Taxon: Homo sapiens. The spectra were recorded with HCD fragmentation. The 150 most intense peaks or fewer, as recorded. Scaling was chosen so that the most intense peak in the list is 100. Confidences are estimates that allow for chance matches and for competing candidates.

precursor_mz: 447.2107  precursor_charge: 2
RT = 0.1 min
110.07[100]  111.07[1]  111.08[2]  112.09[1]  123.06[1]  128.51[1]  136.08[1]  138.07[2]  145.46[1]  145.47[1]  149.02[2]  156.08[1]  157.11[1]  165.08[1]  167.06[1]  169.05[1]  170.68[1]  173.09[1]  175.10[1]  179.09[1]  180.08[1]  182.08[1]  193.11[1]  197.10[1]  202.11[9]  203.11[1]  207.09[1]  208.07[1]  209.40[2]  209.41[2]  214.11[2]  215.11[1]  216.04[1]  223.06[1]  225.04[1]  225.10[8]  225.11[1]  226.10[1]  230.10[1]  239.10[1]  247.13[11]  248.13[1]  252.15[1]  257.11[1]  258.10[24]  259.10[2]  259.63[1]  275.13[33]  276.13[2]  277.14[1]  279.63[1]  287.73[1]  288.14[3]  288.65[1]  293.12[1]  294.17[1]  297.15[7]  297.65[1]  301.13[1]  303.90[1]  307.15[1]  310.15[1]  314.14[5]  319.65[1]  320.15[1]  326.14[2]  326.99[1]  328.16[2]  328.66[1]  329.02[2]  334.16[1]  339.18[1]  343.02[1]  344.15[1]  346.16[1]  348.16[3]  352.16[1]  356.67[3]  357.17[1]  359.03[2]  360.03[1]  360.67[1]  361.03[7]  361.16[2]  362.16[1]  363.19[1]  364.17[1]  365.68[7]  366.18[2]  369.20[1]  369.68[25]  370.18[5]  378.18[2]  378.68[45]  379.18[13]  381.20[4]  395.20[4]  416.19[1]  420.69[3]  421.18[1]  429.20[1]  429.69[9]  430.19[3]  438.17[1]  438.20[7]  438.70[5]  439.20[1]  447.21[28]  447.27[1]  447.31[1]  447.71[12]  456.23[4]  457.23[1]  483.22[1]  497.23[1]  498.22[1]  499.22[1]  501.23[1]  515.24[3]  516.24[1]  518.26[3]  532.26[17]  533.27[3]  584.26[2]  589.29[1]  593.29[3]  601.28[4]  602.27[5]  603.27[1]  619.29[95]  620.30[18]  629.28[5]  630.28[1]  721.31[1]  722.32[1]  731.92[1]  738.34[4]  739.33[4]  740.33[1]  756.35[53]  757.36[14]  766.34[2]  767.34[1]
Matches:
#1 HHSHRGY (secure, 99%)
Formula: C38H52N16O10
Monoisotopic mass: 892.4052 Da
Error: +1.8 ppm
Intensity explained: 78%
Bonds covered: 6 of 6
Organism: Homo sapiens
Order taken from the database: none
Marked peaks: 110.07 Imm-H; 111.08 Imm-H isotope; 112.09 Imm-R-NH3; 136.08 Imm-Y; 182.08 y1; 197.10 int(HS-CO); 207.09 int(HS-H2O); 225.10 int(HS); 226.10 int(HS) isotope; 239.10 y2; 247.13 a2; 248.13 a2 isotope; 257.11 b2-H2O; 275.13 b2; 276.13 b2 isotope; 294.17 int(HR); 310.15 y5++; 319.65 b5-NH3++; 320.15 b5-NH3++ isotope; 328.16 b5++; 328.66 b5++ isotope; 334.16 a3; 344.15 b3-H2O; 348.16 b6-NH3++; 356.67 b6++; 362.16 b3; 363.19 int(SHR-H2O); 369.68 y6-H2O++; 370.18 y6-H2O++ isotope; 378.18 y3-NH3; 378.68 y6++; 379.18 y6++ isotope; 381.20 int(SHR); 395.20 y3; 438.20 p-H2O++; 447.21 p++; 447.71 p++ isotope; 499.22 b4; 515.24 y4-NH3; 516.24 y4-NH3 isotope; 518.26 int(HSHR); 532.26 y4; 533.27 y4 isotope; 601.28 y5-H2O; 602.27 y5-NH3; 603.27 y5-NH3 isotope; 619.29 y5; 620.30 y5 isotope; 738.34 y6-H2O; 739.33 y6-NH3; 740.33 y6-NH3 isotope; 756.35 y6; 757.36 y6 isotope